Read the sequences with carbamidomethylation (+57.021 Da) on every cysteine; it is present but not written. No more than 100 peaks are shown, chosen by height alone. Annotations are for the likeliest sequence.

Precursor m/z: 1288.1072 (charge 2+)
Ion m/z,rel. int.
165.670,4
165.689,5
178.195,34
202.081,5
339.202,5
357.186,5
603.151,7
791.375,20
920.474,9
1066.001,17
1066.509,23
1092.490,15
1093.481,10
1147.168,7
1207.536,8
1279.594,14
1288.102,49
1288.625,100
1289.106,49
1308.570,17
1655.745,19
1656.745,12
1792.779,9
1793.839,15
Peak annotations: 791.375 y6, 1092.490 y9 +VSD, 1207.536 y10 +D, 1308.570 y11 +T, 1655.745 y14 +SFL, 1792.779 y15 +H, 1066.001 y18^2 +PIQ, 920.474 b9, 1279.594 parent-17^2, 1288.102 parent^2, 339.202 int PIQ, 1066.509 y18^2 isotope, 1656.745 y14 isotope
Rank 1: GAQSTPIQHSFLTDVSDVQEMER
How sure: 90%
Close rivals: n/a
Mods: none
Elemental formula: C108H171N31O40S
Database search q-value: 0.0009
Protein match: Coiled-coil domain-containing protein 28A (CCDC28A, Q8IWP9)
Position in protein: 158-180

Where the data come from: This sample is of Homo sapiens origin. Sample details: material: retinal pigment epithelium, organelle-enriched fraction; clinical group: no AMD (Minnesota Grading System stage 1). Proteins were cut into peptides with trypsin. What were the spectra measured on? Orbitrap Fusion Lumos.